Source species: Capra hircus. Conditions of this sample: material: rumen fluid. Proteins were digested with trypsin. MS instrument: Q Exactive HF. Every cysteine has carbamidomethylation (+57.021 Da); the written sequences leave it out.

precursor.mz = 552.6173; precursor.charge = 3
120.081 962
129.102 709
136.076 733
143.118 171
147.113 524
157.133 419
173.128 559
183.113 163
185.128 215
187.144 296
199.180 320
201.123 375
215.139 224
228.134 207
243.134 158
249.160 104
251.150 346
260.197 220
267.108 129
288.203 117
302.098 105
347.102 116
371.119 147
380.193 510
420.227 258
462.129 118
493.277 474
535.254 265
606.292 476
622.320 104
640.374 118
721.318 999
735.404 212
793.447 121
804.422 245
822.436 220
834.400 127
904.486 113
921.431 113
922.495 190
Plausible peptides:
1) IHELLESLDADCIK [firm, 99%]
Elemental formula: C71H118N18O25S
Explained intensity: 64%
Backbone bonds with an ion: 11 of 13
Precursor neutral mass: 1654.830 Da
Order taken from the database: I1-H2, L5-E6
Matched peaks:
120.081 962 ?
129.102 709 y(1)-H2O
136.076 733 ?
143.118 171 ?
147.113 524 y(1)
157.133 419 ?
173.128 559 int SL-CO
183.113 163 int SL-H2O
185.128 215 ?
187.144 296 ?
199.180 320 ?
201.123 375 int SL
215.139 224 int EL-CO
228.134 207 ?
243.134 158 int EL
249.160 104 ?
251.150 346 b(2)
260.197 220 y(2)
267.108 129 int HE
288.203 117 ?
302.098 105 int DAD
347.102 116 int ADC
371.119 147 ?
380.193 510 b(3)
420.227 258 y(3)
462.129 118 int DADC
493.277 474 b(4)
535.254 265 y(4)
606.292 476 y(5)
622.320 104 ?
640.374 118 ?
721.318 999 y(6)
735.404 212 b(6)
793.447 121 ?
804.422 245 b(7)-H2O
822.436 220 b(7)
834.400 127 y(7)
904.486 113 ?
921.431 113 y(8)
922.495 190 ?